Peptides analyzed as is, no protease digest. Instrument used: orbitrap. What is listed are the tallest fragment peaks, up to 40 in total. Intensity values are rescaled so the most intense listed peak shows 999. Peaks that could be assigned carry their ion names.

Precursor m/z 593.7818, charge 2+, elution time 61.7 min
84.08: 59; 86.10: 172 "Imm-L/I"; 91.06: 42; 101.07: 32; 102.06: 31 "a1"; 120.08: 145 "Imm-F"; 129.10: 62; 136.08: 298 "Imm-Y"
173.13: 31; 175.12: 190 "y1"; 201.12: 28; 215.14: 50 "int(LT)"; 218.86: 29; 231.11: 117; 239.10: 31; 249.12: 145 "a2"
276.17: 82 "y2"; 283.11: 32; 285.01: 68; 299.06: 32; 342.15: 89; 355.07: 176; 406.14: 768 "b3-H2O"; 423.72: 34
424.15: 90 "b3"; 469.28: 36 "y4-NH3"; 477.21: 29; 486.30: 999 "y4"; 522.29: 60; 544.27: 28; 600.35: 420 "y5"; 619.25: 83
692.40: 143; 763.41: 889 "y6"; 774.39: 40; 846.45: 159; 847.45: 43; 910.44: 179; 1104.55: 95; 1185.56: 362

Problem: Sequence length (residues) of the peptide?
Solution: It has 9 residues.

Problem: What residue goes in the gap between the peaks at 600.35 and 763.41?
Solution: Gap: 163.06 | Match: tyrosine (Y) | Residue mass: 163.06

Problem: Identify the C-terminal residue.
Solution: The residue is arginine (R).

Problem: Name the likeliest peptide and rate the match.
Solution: EFM[Oxidation]YNPLTR 99%

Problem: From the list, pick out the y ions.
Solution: y1, y2, y4, y5 and y6.

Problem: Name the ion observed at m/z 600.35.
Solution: That peak, m/z 600.35, is y5: the last 5 residues (NPLTR), charge 1+.